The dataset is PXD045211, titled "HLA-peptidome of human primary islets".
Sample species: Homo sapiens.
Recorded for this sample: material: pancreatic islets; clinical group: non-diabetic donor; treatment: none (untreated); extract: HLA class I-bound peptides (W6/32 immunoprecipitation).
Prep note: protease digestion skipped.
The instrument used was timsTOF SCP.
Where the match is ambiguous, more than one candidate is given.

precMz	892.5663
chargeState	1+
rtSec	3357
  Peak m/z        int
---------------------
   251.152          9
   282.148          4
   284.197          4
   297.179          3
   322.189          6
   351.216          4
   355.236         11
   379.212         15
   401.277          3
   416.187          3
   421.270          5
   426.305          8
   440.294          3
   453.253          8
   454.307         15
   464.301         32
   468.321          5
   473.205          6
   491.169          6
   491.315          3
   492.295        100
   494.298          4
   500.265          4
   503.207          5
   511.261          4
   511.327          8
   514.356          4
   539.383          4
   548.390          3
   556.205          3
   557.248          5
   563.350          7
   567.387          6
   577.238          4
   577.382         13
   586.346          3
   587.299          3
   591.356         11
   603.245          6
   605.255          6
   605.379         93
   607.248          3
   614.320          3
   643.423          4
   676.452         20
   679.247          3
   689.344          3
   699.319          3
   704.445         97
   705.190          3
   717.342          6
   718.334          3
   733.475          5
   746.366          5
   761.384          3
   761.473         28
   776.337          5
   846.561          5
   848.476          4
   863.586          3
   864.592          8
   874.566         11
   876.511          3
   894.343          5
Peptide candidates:
  HLAGILVGL [80%]
  LHQLLVVA [10%]
More than one sequence is compatible with the scan.
Precursor neutral mass: 891.559 Da
Interpreted peaks, taking the likeliest candidate: y4 401.28, y5 514.36, b2 251.15, b3 322.19, b4 379.21, b5 492.30, b6 605.38, b7 704.45, b8 761.47, a4 351.22, a5 464.30, a6 577.38, a7 676.45, a8 733.48, p-H2O 874.57, GIL internal 284.20, LAGI internal 355.24